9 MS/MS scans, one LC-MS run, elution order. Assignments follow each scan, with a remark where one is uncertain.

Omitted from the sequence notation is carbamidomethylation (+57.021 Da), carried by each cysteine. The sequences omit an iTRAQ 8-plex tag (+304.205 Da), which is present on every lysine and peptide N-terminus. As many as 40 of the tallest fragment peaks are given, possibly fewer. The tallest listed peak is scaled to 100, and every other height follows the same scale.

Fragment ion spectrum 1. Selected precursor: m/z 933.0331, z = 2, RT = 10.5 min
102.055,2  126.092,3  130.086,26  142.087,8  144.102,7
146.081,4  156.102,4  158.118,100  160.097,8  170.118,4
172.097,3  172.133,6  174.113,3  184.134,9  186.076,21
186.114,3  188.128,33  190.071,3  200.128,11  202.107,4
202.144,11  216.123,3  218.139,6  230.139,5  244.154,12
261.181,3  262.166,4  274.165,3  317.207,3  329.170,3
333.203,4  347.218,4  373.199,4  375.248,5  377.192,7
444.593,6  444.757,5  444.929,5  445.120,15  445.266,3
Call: not identified
Observed mass: 1864.052 Da

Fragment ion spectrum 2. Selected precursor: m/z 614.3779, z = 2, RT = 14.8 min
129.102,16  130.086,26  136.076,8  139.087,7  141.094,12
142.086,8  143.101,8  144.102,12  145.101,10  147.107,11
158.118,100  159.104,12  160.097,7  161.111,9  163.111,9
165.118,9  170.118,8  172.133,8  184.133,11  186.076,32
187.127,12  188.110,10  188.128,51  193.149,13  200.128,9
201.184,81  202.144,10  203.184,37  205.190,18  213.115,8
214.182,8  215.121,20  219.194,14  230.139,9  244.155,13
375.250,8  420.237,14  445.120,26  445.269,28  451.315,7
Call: unknown
Observed mass: 1226.741 Da

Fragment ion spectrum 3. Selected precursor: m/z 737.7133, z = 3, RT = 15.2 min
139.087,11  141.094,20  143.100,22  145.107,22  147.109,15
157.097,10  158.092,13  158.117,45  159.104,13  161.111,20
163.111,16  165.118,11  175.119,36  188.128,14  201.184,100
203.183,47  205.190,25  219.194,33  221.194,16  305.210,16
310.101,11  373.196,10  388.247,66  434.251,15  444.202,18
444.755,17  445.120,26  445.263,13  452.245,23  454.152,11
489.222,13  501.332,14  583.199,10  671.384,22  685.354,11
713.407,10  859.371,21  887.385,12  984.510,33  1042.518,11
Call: no peptide assigned
Observed mass: 2210.118 Da

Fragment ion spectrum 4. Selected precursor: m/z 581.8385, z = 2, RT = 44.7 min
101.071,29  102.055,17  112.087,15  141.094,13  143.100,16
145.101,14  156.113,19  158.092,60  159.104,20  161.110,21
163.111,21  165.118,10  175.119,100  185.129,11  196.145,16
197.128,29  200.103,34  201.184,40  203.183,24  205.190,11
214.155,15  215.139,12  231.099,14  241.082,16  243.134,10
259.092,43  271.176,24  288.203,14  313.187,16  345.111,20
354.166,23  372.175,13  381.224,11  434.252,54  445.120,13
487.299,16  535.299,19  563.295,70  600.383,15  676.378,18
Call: EELAQIR
Confidence: medium, 70%
Other possibilities: EELAQLR [very low, 15%]
These differ only by I and L, which have the same mass.
Observed mass: 1161.662 Da
What each peak is under the best match: 175.119 [y1] | 288.203 [y2] | 487.299 [y4] | 600.383 [y5] | 434.252 [b1] | 563.295 [b2] | 676.378 [b3] | 158.092 [y1-NH3] | 271.176 [y2-NH3] | 535.299 [a2] | 185.129 [LA internal] | 200.103 [AQ internal] | 215.139 [EL-CO internal] | 243.134 [EL internal] | 313.187 [LAQ internal] | 101.071 [Imm-Q] | 102.055 [Imm-E] | 112.087 [Imm-R-NH3]

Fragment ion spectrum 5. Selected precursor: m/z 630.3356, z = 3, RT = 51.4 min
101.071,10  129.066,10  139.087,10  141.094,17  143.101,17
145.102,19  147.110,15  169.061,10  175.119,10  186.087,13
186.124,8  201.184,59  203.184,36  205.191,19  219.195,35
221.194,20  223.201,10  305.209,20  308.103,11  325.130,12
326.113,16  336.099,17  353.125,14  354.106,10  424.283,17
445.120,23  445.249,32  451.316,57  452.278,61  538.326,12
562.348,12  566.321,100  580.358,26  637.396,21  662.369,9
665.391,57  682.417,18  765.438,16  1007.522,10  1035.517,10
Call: unknown
Observed mass: 1887.985 Da

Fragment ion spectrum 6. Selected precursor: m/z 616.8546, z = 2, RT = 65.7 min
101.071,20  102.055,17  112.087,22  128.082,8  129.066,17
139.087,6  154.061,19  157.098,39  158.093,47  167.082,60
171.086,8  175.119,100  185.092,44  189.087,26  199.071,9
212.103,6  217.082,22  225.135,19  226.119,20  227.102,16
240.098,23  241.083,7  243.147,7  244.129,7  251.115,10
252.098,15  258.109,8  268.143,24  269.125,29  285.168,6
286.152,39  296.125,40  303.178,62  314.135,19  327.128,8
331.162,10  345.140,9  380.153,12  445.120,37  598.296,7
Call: not identified
Observed mass: 1231.695 Da

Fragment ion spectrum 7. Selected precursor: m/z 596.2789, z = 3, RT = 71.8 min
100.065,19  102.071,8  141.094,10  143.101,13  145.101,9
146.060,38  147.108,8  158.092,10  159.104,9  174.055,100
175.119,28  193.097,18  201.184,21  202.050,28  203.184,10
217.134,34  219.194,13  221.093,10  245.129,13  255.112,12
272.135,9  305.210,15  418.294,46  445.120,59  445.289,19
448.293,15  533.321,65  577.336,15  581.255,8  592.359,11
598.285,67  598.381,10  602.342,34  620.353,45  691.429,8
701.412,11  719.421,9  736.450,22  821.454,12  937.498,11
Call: unknown
Observed mass: 1785.815 Da

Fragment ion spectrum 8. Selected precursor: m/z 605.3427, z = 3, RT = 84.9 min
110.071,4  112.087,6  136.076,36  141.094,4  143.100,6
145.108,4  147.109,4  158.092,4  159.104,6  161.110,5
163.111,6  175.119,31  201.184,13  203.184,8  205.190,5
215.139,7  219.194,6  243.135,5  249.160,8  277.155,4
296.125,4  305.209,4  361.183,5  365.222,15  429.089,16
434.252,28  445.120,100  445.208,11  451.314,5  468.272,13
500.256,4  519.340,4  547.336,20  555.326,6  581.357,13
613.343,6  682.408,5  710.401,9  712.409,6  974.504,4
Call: ELYLFDVLRADR
Confidence: fairly high, 90%
Monoisotopic mass: 1813.0041 Da
Error: +1.2 ppm
Share of listed intensity explained: 41%
Observed mass: 1813.006 Da
What each peak is: 175.119 [y1] | 361.183 [y3] | 365.222 [y6++] | 434.252 [b1] | 547.336 [b2] | 710.401 [b3] | 158.092 [y1-NH3] | 500.256 [y4-NH3] | 613.343 [y5-NH3] | 712.409 [y6-NH3] | 974.504 [y8-NH3] | 519.340 [a2] | 682.408 [a3] | 112.087 [Imm-R-NH3] | 136.076 [Imm-Y] | 305.209 [intact tag]

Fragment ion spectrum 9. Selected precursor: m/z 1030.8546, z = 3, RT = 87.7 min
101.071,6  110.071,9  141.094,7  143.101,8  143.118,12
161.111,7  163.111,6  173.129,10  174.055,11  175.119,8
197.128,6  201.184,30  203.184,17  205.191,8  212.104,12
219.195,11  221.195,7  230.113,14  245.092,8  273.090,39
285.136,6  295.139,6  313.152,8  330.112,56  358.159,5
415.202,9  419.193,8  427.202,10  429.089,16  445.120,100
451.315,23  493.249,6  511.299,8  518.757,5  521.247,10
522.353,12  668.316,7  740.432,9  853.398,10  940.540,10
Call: unknown
Observed mass: 3089.542 Da

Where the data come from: The sample was sourced from Rattus rattus. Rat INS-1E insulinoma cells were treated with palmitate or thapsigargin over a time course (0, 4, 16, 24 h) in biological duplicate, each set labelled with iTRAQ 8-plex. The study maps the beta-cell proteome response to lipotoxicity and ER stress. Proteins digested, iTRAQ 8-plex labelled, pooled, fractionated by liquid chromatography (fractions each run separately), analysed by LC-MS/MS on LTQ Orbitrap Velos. Experimental condition: material: INS-1E insulinoma cells; strain: INS-1E. Enzymatic digestion was performed using trypsin. How were the spectra acquired? On LTQ Orbitrap Velos, using HCD.